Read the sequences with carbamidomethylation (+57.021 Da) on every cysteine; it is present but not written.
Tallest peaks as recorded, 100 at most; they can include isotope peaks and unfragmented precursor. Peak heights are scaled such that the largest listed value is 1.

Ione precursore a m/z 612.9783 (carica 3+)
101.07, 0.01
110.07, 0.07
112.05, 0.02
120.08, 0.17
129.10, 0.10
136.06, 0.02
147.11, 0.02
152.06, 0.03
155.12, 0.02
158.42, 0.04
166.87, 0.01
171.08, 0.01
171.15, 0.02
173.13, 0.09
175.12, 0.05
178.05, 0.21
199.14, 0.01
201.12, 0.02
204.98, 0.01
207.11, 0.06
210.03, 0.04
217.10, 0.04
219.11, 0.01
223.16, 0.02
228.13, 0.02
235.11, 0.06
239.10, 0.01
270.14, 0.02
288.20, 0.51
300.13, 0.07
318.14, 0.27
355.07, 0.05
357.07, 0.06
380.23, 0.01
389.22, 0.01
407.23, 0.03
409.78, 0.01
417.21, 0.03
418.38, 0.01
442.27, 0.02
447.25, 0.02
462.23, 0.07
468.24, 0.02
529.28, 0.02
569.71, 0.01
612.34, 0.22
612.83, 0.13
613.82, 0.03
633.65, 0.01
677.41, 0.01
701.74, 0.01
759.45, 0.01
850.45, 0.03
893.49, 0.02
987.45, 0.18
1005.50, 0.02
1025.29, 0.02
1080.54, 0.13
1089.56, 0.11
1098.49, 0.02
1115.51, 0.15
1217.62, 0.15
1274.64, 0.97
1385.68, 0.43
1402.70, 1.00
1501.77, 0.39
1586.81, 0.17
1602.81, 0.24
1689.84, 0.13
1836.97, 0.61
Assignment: FSTVQGGAGSADTVRDIR
Confidence: 99%
Modified residues: none; Elemental formula: C76H125N25O28; Calculated monoisotopic mass: 1835.9126 Da; Cleavages seen: 10 of 17; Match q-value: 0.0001; Protein match: Catalase HPII (katE, P21179); Taxon: Escherichia coli
Peaks accounted for: immonium Q = 101.07, immonium F = 120.08, int TV-CO = 173.13, y1+ = 175.12, int TV = 201.12, a2+ = 207.11, b2-H2O+ = 217.10, int VQ = 228.13, b2+ = 235.11, y2+ = 288.20, b3-H2O+ = 318.14, y6++ = 380.23, b4-H2O+ = 417.21, y6+ = 759.45, y10+ = 1089.56, y12+ = 1217.62, y13+ = 1274.64, y14-NH3+ = 1385.68, y14+ = 1402.70, y15+ = 1501.77, y16+ = 1602.81, y17+ = 1689.84

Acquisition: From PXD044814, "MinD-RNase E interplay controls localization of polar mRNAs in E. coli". The analysed material came from Escherichia coli. The sample: strain: chi1488 (minicell-producing); material: minicells (cell poles); extract: anti-GFP pull-down of MS2-GFP-bound RNA, on-bead tryptic digest. Digest: trypsin. Instrument used: Q Exactive Plus. Fragment peaks have been charge-reduced to 1+ wherever their charge could be determined.